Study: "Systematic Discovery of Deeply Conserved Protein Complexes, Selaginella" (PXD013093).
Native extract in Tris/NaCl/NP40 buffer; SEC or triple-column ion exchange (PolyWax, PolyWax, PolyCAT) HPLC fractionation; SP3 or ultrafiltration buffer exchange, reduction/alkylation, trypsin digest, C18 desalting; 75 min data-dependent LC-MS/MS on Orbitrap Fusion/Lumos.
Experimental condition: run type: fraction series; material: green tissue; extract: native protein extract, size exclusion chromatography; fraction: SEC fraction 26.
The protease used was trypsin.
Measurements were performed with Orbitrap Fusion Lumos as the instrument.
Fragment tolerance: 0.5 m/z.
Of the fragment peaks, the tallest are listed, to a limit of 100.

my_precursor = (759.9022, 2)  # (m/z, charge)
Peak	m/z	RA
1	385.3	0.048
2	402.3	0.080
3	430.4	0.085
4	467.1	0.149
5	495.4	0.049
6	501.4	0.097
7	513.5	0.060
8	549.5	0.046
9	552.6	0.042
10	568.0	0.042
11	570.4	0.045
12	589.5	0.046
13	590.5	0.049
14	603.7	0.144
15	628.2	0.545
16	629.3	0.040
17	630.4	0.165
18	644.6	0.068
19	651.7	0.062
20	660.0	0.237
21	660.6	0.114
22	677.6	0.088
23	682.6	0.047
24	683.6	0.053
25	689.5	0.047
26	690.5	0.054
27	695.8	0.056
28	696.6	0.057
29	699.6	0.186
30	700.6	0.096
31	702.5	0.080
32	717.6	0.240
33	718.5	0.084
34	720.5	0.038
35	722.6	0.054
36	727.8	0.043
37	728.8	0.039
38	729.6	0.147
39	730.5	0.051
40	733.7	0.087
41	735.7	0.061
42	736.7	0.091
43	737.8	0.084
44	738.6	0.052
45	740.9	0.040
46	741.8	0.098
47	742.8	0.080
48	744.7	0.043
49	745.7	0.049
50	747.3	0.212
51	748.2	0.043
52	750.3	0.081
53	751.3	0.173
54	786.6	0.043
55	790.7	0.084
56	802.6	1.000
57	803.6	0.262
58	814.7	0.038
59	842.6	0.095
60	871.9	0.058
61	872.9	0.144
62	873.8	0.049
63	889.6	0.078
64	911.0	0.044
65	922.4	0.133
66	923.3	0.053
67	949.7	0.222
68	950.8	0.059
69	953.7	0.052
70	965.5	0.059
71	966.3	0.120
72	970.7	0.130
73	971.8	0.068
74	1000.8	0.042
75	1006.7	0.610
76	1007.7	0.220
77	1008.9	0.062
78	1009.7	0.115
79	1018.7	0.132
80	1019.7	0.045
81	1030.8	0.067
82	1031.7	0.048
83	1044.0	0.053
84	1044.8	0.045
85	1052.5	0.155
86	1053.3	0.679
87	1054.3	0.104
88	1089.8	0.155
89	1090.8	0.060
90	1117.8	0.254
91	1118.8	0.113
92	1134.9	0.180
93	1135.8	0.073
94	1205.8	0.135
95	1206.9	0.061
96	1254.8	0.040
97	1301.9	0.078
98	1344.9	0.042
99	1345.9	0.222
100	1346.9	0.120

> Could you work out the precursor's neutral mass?
In daltons, 1517.790, from (m/z − 1.00728) × 2.

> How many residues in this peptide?
Length: 14 residues.

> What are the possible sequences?
TVIAQGFPDSQTVR
Conf.: 99%

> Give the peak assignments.
y7	802.6
y9	1006.7
y7 M+1	803.6
b7	717.6
y12²⁺	660.0
y8	949.7
y9 M+1	1007.7
b7-H2O	699.6
y10	1134.9
prec-H2O²⁺	751.3
y11²⁺	603.7
y11	1205.8
b7 M+1	718.5
y12-NH3	1301.9
y10 M+1	1135.8
y11 M+1	1206.9
b5	513.5
y8 M+1	950.8
y5	590.5
b6	570.4
b13	1344.9
b6-H2O	552.6
b8	814.7

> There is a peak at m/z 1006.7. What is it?
The peak at m/z 1006.7 is assigned to y9, which represents the last 9 residues (GFPDSQTVR), charge 1+.

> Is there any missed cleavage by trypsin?
It has none.